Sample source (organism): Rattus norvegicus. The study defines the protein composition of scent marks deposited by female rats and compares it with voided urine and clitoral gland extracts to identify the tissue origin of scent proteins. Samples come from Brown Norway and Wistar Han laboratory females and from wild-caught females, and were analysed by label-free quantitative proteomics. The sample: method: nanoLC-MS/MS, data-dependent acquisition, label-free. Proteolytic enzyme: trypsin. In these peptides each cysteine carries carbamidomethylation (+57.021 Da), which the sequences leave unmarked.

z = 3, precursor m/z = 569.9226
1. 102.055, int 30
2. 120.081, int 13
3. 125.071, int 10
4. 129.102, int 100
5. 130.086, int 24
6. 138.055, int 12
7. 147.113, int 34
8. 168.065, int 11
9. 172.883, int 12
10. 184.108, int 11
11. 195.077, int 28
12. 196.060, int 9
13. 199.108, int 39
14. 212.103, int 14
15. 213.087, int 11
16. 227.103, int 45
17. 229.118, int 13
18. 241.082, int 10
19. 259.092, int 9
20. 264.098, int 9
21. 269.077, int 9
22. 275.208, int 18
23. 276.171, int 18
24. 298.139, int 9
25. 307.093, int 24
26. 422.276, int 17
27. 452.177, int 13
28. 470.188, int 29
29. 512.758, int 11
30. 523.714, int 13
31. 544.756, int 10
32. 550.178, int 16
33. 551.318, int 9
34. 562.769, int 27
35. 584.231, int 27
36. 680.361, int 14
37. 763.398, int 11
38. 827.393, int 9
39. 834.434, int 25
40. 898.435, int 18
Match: NPEENPEAM(+15.99)EEFKK (confidence 0.99)
Modifications: oxidation on M9 | Formula: C72H110N18O28S | Mass error: +0.1 ppm | Explained intensity: 62% | Organism: Rattus norvegicus | Measured neutral mass: 1706.746 Da
Fragment matches: y1+ (147.113), y2+ (275.208), y3+ (422.276), y4+ (551.318), y5+ (680.361), y6+ (827.393), y7+ (898.435), y9++ (562.769), b2+ (212.103), b4+ (470.188), b5+ (584.231), y1-H2O+ (129.102), y1-NH3+ (130.086), y6-CH4SO+ (763.398), y7-CH4SO+ (834.434), b2-NH3+ (195.077), b4-H2O+ (452.177), a2+ (184.108), int(PEA) (298.139), imm(E) (102.055), imm(F) (120.081)